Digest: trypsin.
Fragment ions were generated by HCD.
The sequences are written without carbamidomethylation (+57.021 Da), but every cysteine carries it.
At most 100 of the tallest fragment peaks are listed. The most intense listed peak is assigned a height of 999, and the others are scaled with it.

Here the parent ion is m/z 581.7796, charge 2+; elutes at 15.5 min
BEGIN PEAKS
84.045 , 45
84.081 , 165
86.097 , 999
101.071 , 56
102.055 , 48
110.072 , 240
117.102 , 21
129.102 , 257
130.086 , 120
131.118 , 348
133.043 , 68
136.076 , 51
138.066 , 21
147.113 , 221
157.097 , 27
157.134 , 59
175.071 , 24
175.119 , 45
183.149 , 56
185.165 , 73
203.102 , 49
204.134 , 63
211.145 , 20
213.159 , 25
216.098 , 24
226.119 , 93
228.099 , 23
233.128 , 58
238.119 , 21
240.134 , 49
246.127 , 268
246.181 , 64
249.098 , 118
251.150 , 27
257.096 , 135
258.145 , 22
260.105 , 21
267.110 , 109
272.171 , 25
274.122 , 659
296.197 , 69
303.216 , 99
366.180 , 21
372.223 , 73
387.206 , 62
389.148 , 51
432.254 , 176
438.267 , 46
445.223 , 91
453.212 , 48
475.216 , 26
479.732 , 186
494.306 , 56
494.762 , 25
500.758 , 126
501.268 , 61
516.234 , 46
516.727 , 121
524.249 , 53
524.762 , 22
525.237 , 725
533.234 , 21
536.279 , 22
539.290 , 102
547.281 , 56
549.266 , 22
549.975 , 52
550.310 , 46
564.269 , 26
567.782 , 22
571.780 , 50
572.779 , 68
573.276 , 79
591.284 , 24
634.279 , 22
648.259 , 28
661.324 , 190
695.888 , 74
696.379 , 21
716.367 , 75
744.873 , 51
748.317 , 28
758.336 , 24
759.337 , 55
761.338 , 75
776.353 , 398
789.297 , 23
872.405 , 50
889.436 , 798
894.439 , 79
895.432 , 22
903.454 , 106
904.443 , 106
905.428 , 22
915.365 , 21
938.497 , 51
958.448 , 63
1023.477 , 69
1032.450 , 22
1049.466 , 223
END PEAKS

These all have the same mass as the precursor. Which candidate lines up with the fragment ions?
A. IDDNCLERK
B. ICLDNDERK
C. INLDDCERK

Answer B: ICLDNDERK. b and y ions that find a matching peak: 5 for A, 12 for B and 5 for C.

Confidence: almost certain
Fragment matches: 84.05 = imm E-18, 84.08 = imm K-17, 86.10 = imm L/I, 102.06 = imm E, 129.10 = y1-18, 130.09 = y1-17, 133.04 = imm C(cam), 147.11 = y1, 246.13 = a2, 274.12 = b2, 303.22 = y2, 387.21 = b3, 389.15 = CLD internal, 432.25 = y3, 445.22 = y7(2+), 516.23 = y8-18(2+), 516.73 = y8-17(2+), 525.24 = y8(2+), 547.28 = y4, 572.78 = prec-18(2+), 573.28 = prec-18(2+) 13C, 661.32 = y5, 758.34 = y6-18, 776.35 = y6, 872.41 = y7-17, 889.44 = y7, 1032.45 = y8-17, 1049.47 = y8